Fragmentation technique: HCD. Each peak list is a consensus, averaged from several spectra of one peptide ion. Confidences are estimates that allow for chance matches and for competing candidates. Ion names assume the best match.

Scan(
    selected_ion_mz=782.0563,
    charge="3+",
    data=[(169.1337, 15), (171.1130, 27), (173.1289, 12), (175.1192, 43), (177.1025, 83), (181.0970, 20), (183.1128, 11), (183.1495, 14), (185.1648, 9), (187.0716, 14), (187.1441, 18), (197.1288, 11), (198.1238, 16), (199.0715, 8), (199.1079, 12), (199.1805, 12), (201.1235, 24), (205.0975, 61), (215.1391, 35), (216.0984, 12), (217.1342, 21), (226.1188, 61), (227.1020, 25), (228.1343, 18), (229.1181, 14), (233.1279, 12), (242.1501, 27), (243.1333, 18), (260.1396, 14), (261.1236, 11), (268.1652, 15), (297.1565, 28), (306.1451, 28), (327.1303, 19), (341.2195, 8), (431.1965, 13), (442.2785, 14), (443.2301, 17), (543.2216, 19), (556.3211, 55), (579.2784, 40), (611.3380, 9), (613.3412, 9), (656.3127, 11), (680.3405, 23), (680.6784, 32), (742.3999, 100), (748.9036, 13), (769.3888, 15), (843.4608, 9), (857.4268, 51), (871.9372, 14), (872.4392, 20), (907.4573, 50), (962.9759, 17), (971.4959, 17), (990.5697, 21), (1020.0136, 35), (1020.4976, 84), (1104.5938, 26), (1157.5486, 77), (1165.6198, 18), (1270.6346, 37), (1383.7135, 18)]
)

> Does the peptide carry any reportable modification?
No modification to report.

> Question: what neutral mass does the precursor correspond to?
It comes to 2343.147 Da, via (m/z − 1.00728) × 3.

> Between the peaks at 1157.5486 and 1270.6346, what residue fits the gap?
The residue matching the gap of 113.0860 is leucine or isoleucine (L/I), residue mass 113.0841.

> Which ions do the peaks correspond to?
742.40 (y6+) | 1020.50 (y8+) | 177.10 (a2+) | 1157.55 (y9+) | 226.12 (PQ internal) | 205.10 (b2+) | 556.32 (y5+) | 857.43 (y7+) | 907.46 (y15++) | 175.12 (y1+) | 579.28 (y9++) | 1270.63 (y10+) | 1020.01 (y17++) | 680.68 (y17+++ iso1) | 306.15 (b3+) | 297.16 (PQA internal) | 171.11 (TP-CO internal) | 201.12 (DL-CO internal) | 680.34 (y17+++) | 181.10 (TP-H2O internal) | 872.44 (y14++ iso1) | 543.22 (PQAMD internal) | 228.13 (NI internal) | 1383.71 (y11+) | 198.12 (PQ-CO internal) | 229.12 (DL internal) | 871.94 (y14++) | 431.20 (AMDL internal) | 748.90 (y12++) | 199.11 (TP internal) | 656.31 (PQAMDL internal)

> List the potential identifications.
GFTPQAMDLLIHYDWPGNIR [99%]